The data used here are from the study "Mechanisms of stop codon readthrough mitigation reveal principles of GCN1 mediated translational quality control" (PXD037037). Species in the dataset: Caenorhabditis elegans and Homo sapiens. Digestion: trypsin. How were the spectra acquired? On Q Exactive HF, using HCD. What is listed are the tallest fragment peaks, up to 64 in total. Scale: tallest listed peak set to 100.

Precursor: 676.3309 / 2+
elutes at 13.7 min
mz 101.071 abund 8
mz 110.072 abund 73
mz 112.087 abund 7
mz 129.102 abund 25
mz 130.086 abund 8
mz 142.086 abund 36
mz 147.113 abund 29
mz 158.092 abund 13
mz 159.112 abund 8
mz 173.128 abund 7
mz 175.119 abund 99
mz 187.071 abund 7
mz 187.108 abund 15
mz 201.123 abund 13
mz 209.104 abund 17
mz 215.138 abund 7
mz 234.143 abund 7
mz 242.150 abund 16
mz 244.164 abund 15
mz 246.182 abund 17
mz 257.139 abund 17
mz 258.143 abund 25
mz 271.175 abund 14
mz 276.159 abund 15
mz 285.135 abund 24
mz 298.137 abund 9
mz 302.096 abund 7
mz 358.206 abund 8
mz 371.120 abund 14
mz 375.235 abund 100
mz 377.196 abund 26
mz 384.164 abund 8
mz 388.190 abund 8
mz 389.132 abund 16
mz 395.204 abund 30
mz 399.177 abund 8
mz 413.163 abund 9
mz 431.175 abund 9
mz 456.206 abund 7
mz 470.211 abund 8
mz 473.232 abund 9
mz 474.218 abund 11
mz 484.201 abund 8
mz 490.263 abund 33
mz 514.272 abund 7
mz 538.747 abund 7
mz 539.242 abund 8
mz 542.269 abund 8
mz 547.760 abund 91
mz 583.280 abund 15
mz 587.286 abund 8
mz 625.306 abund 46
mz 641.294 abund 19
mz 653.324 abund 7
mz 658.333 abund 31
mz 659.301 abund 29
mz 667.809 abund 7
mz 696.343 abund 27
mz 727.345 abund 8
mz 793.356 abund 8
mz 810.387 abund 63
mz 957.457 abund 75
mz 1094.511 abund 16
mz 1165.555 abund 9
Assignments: {"y1": 175.12, "y5": 625.31, "y6": 696.34, "y7": 810.39, "y8": 957.46, "y9": 1094.51, "y9++": 547.76, "y10": 1165.56, "y10++": 583.28, "b2": 258.14, "b3": 395.20, "b4": 542.27, "y1-NH3": 158.09, "y7-NH3": 793.36, "y9-NH3++": 539.24, "b3-H2O": 377.20, "a1": 159.11, "int AH": 209.10, "int HF-CO": 257.14, "int HF": 285.14, "int HFN": 399.18, "int AHFN": 470.21, "immonium H": 110.07, "immonium R-NH3": 112.09}
Putative peptide: K[+58.0055]AHFNAPSHER
Match probability: 75%